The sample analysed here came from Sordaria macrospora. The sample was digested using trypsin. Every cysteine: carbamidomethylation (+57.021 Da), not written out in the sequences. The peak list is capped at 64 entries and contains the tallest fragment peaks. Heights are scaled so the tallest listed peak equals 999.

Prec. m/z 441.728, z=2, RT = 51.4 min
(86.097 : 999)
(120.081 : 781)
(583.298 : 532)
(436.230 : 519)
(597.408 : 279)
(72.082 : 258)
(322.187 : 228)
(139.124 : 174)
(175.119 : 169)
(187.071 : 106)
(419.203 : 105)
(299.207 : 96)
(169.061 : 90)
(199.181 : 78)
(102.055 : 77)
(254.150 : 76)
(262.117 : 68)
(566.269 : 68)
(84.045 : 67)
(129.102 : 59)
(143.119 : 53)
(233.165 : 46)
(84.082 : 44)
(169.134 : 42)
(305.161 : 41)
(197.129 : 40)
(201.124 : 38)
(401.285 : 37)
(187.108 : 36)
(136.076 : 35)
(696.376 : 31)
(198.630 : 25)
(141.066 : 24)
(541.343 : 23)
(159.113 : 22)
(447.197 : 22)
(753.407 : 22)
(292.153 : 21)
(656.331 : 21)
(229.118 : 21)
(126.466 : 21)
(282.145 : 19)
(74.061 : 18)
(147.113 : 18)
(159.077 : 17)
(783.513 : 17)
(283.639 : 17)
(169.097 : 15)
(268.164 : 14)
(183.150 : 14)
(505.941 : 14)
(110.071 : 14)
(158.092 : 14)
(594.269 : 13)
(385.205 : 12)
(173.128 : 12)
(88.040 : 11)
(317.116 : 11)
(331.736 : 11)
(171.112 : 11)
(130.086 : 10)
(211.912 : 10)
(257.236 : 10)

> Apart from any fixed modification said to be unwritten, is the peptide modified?
Negative.

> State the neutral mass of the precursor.
In daltons, 881.441, from (m/z − 1.00728) × 2.

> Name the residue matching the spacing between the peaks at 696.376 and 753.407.
gap=57.031; residue=glycine (G); residue mass=57.021

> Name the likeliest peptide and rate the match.
EGLFNFR
P(correct): 99%

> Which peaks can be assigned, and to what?
175.119: y1 | 322.187: y2 | 436.230: y3 | 583.298: y4 | 292.153: y4^2 | 696.376: y5 | 753.407: y6 | 187.071: b2 | 158.092: y1-NH3 | 305.161: y2-NH3 | 419.203: y3-NH3 | 566.269: y4-NH3 | 283.639: y4-NH3^2 | 169.061: b2-H2O | 282.145: b3-H2O | 102.055: a1 | 159.077: a2 | 143.119: internal GL-CO | 171.112: internal GL | 262.117: internal FN | 84.045: imm E-H2O | 86.097: imm L/I | 120.081: imm F

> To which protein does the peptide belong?
Activating signal cointegrator 1 complex subunit 3 (SMACR_00949, A0A8S8ZWT6), residues 1362 to 1368.

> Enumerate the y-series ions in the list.
y1, y2, y3, y4, y5 and y6.

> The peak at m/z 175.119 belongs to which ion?
At m/z 175.119 the ion is y1, which denotes the last residue (R), charge 1+.

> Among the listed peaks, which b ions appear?
b2.